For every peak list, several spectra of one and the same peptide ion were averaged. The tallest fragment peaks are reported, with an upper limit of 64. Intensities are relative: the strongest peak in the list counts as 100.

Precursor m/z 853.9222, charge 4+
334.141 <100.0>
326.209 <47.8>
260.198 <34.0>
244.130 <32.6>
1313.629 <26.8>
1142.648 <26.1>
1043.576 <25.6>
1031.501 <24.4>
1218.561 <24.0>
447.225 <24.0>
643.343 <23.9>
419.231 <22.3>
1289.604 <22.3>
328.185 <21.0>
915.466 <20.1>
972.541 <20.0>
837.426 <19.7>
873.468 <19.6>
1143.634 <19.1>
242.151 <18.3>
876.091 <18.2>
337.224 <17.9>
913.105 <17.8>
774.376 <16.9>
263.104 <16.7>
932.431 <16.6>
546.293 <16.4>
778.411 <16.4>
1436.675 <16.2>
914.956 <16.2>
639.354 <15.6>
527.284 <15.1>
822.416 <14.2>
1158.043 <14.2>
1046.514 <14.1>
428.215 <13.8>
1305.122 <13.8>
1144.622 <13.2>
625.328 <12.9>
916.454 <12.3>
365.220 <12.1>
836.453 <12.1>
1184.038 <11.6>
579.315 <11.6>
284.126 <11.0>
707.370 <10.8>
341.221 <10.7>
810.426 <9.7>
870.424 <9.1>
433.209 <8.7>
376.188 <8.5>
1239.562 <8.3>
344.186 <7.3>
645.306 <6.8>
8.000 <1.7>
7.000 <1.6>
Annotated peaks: b3 = 334.141; y2 = 260.198; y23++ = 1313.629; y11 = 1218.561; b4 = 447.225; a4 = 419.231; y12 = 1289.604; internal-DIV = 328.185; y8 = 915.466; internal-IQ = 242.151; y23+++ = 876.091; internal-FD = 263.104; b5 = 546.293; y7 = 778.411; y13 = 1436.675; y20++ = 1158.043; y9 = 1046.514; y23-NH3++ = 1305.122; y8 isotope = 916.454; y5 = 579.315; y6 = 707.370; internal-VIQ = 341.221; internal-FGDI = 433.209; internal-FDI = 376.188; y12++ = 645.306
Possible peptides:
1) AFDIVIQPTIHTFYTTQFAGDMHAQFGDIK, probability 0.90
Modifications: none; Elemental formula: C158H230N38O45S; Theoretical neutral mass: 3411.6598 Da; Explained intensity: 50%

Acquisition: The sample comes from Escherichia coli. The fragments were produced by HCD.